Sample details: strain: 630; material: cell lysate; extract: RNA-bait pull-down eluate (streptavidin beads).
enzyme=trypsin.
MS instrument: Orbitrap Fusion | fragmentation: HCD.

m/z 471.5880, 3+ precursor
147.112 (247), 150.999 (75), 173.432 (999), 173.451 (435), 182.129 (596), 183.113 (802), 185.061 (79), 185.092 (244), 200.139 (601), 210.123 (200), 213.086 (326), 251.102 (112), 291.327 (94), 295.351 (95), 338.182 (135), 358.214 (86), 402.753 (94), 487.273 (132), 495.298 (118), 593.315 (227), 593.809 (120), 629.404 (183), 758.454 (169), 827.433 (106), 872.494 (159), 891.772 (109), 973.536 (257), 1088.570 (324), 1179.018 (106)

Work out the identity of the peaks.
  147.112 y1
  200.139 a2
  210.123 b2-H2O
  487.273 y8++
  593.315 y10++
  629.404 y5
  758.454 y6
  872.494 y7
  973.536 y8
  1088.570 y9

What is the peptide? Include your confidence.
1. QVPDTNEVRINK (99%)

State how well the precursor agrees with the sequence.
Calc. m/z 471.5879, error +0.2 ppm.

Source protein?
Electron transfer flavoprotein small subunit (etfB1, Q188I4), residues 9 to 20.

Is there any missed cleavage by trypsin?
Cleavage did not occur after R9; the total is 1.

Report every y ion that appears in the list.
y1, y5, y6, y7, y8, y9 and y10.